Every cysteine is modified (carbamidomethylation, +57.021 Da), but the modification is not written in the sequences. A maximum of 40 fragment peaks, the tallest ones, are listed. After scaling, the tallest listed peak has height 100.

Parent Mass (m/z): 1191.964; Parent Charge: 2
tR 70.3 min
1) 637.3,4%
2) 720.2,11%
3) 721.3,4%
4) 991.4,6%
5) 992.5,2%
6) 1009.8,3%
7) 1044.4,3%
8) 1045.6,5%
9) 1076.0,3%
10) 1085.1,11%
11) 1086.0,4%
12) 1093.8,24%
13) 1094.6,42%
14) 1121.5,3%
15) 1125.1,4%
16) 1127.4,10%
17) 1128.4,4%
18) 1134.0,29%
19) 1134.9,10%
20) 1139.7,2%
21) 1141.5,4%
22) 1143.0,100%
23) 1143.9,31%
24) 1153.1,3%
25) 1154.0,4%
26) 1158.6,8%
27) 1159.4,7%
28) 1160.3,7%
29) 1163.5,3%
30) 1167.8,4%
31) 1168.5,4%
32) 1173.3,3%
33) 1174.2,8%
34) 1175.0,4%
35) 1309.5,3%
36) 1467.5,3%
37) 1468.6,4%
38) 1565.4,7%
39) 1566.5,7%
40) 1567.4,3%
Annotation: y9 at 991.4 | y10 +S(ph) at 1158.6 | y12 +ET(ph) at 1468.6 | y13 +P at 1565.4 | b6 at 637.3 | b9 +T(ph)PE at 1044.4 | y10-NH3 at 1141.5 | y13-H3PO4 at 1467.5 | y18-H3PO4 2+ at 1009.8 | b7-H3PO4 at 720.2 | b10-H3PO4 at 1127.4 | precursor-H3PO4 2+ at 1143.0 | b7-H3PO4 13C at 721.3 | y9 13C at 992.5 | b10-H3PO4 13C at 1128.4 | y13 13C at 1566.5
Sequence: HEGLAET(ph)PET(ph)S(ph)PESLSFSPK, probability 30%; HEGLAET(ph)PET(ph)SPESLSFS(ph)PK, probability 15%; HEGLAET(ph)PETS(ph)PESLSFS(ph)PK, probability 15%; HEGLAET(ph)PETSPES(ph)LSFS(ph)PK, probability 5%; another sequence or form, probability 35%
Precursor neutral mass: 2381.913 Da

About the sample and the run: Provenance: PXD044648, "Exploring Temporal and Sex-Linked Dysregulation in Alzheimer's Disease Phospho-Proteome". Species: Mus musculus. Sample conditions: material: hippocampus; time: 9 months of age; extract: TiO2-enriched phosphopeptides. Peptides were generated by digestion with trypsin. For these measurements the instrument was LTQ Orbitrap Elite and fragmentation was done by CID. Low-resolution MS/MS; allow 0.5 m/z on fragment masses.